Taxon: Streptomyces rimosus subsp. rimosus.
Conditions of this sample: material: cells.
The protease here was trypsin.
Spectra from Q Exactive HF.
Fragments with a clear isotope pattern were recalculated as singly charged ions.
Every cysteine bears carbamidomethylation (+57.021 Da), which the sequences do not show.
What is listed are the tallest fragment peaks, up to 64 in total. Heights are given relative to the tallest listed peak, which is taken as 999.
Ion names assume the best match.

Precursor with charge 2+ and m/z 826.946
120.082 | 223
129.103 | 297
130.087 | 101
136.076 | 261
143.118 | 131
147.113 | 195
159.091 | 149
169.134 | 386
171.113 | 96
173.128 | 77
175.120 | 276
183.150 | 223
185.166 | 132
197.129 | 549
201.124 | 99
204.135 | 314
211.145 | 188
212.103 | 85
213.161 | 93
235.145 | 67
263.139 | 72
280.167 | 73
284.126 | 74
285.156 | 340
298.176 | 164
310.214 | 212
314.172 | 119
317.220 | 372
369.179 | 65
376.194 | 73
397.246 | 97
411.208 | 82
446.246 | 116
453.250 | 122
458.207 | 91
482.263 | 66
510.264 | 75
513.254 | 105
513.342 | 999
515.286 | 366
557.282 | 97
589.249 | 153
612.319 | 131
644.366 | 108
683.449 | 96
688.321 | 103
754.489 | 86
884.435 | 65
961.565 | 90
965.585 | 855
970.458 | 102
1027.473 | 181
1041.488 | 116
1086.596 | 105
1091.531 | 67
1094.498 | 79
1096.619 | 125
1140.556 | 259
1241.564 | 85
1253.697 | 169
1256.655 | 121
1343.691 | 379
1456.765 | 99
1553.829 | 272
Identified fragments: 129.10 -> y1-H2O; 130.09 -> y1-NH3; 143.12 -> internal-GL-CO; 147.11 -> y1; 169.13 -> a2; 171.11 -> internal-GL; 173.13 -> internal-LS-CO; 183.15 -> internal-PL-CO; 185.17 -> internal-VL-CO; 197.13 -> b2; 201.12 -> internal-LS; 204.14 -> y2; 211.15 -> internal-PL; 212.10 -> internal-PN; 213.16 -> internal-VL; 280.17 -> internal-PLS-H2O; 298.18 -> internal-PLS; 310.21 -> b3; 317.22 -> y3; 397.25 -> b4; 453.25 -> internal-PNAGL; 458.21 -> internal-PLSC; 513.34 -> y5; 557.28 -> b5; 589.25 -> internal-PLSCM; 683.45 -> y7; 688.32 -> b6; 754.49 -> y8; 965.59 -> y10; 970.46 -> b9; 1027.47 -> b10; 1096.62 -> y11; 1140.56 -> b11; 1256.66 -> y12; 1343.69 -> y13; 1456.77 -> y14; 1553.83 -> y15
Best hit: VPLSCMPNAGLPVLGK (0.99)
Modified residues: only the fixed ones
Formula: C73H125N19O20S2
Intensity explained: 69%
Bonds covered: 13 of 15
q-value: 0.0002
Protein match: Methionine synthase (metH, A0ABY3Z9Q1)
Protein positions: 256-271
Organism: Streptomyces rimosus
Precursor neutral mass: 1651.877 Da